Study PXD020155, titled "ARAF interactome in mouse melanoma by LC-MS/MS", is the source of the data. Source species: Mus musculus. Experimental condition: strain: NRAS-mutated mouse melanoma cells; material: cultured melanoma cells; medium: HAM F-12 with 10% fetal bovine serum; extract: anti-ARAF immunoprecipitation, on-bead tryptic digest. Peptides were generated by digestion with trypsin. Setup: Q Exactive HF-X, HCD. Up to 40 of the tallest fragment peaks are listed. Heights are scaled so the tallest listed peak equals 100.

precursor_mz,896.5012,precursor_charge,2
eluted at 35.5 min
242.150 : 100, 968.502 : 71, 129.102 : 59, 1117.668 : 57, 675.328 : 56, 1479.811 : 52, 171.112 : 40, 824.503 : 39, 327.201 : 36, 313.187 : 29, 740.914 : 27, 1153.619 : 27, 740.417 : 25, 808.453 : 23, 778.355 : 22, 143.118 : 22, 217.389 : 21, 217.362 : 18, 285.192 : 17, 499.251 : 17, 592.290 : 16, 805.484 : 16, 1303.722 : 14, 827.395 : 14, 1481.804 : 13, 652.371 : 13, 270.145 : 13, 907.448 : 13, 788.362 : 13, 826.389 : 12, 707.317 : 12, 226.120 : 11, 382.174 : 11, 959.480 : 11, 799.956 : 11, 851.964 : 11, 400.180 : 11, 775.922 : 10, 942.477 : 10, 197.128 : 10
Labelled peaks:
a(2): 143.12
b(2): 171.11
int PV: 197.13
b(3): 242.15
int APT: 270.15
a(4): 285.19
b(4): 313.19
int PTK: 327.20
int PNST: 400.18
int PNSTV: 499.25
y(7): 675.33
y(15)(2+): 740.42
y(15)(2+) iso1: 740.91
y(16)(2+): 775.92
b(17)(2+): 808.45
b(9): 824.50
y(10): 968.50
b(12): 1117.67
y(12): 1153.62
y(15): 1479.81
First choice: AVAAPTKGKPPVPNSTVSA
Certainty: fairly high, 90%
Competing matches: n/a
PTMs: none | Calculated mass: 1790.9890 Da | Error: -0.7 ppm | Protein: Treacle protein (Tcof1, O08784) | Residues: 708-726 | Neutral mass: 1790.988 Da | Cleavage: one end was not made by the enzyme